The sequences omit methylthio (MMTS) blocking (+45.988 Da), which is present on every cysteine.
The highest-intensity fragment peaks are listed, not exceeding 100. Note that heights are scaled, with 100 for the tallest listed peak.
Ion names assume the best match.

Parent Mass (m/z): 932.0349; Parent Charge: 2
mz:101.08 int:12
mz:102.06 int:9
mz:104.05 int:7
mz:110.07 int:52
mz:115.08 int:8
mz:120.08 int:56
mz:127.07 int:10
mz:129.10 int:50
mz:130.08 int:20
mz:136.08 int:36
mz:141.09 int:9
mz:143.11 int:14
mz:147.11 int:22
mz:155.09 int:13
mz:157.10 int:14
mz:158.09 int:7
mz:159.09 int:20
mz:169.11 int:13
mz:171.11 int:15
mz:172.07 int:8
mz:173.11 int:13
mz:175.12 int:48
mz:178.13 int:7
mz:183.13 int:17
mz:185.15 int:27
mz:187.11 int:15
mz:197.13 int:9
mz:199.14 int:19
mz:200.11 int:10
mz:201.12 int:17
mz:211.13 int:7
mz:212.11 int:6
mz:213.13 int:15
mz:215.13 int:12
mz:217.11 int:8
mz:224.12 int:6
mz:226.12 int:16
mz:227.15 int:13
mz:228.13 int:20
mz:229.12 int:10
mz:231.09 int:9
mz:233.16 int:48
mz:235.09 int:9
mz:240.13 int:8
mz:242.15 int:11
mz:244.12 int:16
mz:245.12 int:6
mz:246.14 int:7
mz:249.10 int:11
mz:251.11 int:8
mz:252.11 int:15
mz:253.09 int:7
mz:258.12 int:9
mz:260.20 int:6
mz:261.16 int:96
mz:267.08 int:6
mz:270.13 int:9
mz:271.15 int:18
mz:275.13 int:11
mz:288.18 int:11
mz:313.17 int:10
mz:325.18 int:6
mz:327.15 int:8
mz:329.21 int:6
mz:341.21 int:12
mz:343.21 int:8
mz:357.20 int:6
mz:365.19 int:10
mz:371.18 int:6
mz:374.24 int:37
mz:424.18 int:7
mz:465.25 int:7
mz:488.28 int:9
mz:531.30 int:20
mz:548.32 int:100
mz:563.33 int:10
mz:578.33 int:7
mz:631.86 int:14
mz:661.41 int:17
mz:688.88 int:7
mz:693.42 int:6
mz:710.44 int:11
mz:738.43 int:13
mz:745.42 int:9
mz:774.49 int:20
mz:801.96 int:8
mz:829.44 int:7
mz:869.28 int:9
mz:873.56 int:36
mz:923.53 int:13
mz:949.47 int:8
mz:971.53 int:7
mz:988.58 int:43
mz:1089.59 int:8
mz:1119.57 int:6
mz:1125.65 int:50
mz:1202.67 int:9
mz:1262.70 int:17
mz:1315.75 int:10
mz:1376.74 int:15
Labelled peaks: {"175.12": "y1 +R", "548.32": "y4 +PYL", "661.41": "y5 +I", "774.49": "y6 +L", "873.56": "y7 +V", "988.58": "y8 +D", "1125.65": "y9 +H", "563.33": "y9^2", "1262.70": "y10 +H", "631.86": "y10^2", "1376.74": "y11 +N", "688.88": "y11^2", "745.42": "y12^2 +L", "801.96": "y13^2 +I", "261.16": "b2 +LF", "374.24": "b3 +I", "738.43": "b6 +LNH", "1089.59": "b9 +HDV", "1202.67": "b10 +L", "1315.75": "b11 +I", "158.09": "y1-NH3", "531.30": "y4-NH3", "710.44": "a6", "923.53": "p-NH3^2", "224.12": "internal NH-CO", "252.11": "internal NH", "253.09": "internal HD", "110.07": "imm(H)", "120.08": "imm(F)", "136.08": "imm(Y)"}
Peptide: LFILNHHDVLIPYLR - tentative, 50% or LFILNHHDVIIPYLR - tentative, 50%

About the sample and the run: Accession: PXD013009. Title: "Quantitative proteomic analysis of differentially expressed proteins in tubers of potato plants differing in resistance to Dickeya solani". The sample was prepared from Solanum tuberosum. Enzymatic digestion was performed using trypsin. Mass spectrometer used: Q Exactive.